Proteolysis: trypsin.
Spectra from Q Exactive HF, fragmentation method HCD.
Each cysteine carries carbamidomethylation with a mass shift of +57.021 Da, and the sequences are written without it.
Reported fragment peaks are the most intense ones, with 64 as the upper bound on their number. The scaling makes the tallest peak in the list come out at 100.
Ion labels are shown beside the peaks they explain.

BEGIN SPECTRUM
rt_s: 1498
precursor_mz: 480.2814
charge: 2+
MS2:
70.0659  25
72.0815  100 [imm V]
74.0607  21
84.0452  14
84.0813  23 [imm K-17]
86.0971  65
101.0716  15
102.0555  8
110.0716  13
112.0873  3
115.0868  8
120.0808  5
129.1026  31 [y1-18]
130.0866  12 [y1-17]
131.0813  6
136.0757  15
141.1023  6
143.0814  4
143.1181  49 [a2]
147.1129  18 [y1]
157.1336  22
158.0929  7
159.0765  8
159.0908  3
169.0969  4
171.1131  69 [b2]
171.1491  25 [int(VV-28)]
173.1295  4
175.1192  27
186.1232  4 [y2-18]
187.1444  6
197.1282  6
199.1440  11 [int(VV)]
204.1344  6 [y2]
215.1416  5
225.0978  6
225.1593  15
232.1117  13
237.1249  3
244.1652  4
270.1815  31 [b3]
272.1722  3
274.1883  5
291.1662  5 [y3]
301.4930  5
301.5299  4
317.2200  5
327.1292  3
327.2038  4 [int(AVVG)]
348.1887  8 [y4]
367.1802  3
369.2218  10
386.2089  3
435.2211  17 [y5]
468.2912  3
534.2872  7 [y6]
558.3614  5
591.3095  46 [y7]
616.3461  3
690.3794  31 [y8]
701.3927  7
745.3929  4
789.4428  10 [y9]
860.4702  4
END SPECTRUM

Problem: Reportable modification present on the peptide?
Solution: Modifications to report: none.

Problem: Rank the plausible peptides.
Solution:
- VAVVGVSGSGK 99%

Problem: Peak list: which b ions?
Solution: b2 and b3.